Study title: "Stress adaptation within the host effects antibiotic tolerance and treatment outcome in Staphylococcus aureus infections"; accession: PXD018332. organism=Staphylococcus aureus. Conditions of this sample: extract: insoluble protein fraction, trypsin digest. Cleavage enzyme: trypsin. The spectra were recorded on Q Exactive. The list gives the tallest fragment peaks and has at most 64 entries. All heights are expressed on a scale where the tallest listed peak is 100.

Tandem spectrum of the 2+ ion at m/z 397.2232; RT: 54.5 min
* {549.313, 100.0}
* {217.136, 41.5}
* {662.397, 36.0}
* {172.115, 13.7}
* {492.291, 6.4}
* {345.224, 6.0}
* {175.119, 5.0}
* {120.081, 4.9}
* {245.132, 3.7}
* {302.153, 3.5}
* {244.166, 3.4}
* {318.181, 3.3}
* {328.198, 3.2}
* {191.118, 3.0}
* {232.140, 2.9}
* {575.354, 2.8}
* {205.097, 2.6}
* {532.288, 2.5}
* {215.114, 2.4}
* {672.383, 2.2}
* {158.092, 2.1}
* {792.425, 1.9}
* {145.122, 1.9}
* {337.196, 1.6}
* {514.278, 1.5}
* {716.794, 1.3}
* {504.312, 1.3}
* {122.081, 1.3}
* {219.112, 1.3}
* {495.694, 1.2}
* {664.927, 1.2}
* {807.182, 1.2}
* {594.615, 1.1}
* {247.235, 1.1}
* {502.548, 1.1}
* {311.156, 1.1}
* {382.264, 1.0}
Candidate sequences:
  MLGFLGR, confident
Formula: C36H60N10O8S
Theoretical neutral mass: 792.4316 Da
Intensity explained: 83%
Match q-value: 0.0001
Precursor neutral mass: 792.432 Da
Peak annotations:
* {549.313, 100.0} "y5"
* {217.136, 41.5} "a2"
* {662.397, 36.0} "y6"
* {172.115, 13.7} "none"
* {492.291, 6.4} "y4"
* {345.224, 6.0} "y3"
* {175.119, 5.0} "y1"
* {120.081, 4.9} "imm F"
* {245.132, 3.7} "b2"
* {302.153, 3.5} "b3"
* {244.166, 3.4} "none"
* {318.181, 3.3} "int LGF"
* {328.198, 3.2} "y3-NH3"
* {191.118, 3.0} "none"
* {232.140, 2.9} "y2"
* {575.354, 2.8} "none"
* {205.097, 2.6} "int GF"
* {532.288, 2.5} "y5-NH3"
* {215.114, 2.4} "y2-NH3"
* {672.383, 2.2} "none"
* {158.092, 2.1} "y1-NH3"
* {792.425, 1.9} "none"
* {145.122, 1.9} "none"
* {337.196, 1.6} "none"
* {514.278, 1.5} "none"
* {716.794, 1.3} "none"
* {504.312, 1.3} "none"
* {122.081, 1.3} "none"
* {219.112, 1.3} "none"
* {495.694, 1.2} "none"
* {664.927, 1.2} "none"
* {807.182, 1.2} "none"
* {594.615, 1.1} "none"
* {247.235, 1.1} "none"
* {502.548, 1.1} "none"
* {311.156, 1.1} "none"
* {382.264, 1.0} "none"